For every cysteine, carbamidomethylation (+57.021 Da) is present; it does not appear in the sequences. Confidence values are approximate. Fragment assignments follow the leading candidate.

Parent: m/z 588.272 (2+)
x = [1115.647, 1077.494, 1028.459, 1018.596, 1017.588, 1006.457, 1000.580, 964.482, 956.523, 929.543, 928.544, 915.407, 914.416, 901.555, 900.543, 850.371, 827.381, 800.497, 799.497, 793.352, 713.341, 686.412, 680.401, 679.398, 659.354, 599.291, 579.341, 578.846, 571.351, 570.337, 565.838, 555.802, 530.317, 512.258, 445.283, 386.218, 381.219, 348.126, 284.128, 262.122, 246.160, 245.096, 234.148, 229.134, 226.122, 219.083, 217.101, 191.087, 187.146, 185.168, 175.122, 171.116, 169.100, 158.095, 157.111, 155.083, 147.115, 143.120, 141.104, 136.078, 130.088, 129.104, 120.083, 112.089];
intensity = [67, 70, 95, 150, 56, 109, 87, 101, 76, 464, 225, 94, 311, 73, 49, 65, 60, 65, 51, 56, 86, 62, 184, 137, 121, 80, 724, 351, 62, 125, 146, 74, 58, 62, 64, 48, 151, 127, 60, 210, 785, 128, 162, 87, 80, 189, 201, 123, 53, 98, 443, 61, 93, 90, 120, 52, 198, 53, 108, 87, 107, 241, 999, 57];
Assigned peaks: imm(F) (120.083), y1-H2O+ (129.104), y1-NH3+ (130.088), y1+ (147.115), y2+ (234.148), b2-NH3+ (245.096), b2+ (262.122), y3+ (381.219), y4+ (512.258), y5+ (599.291), y6+ (713.341), y7+ (827.381), y8+ (914.416), y9+ (1028.459)
Assignment: FNSNNSMFSK [very strong, 99%]
Modifications: none
Chemical formula: C50H74N14O17S
Calculated monoisotopic mass: 1174.5077 Da
Explained intensity: 29%
Order not shown by the fragments: none

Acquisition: Conditions of this sample: material: bacterial cells; medium: meat simulation medium; time: exponential growth phase. Protease: trypsin. The instrument was Q Exactive HF-X, and the fragmentation method was HCD.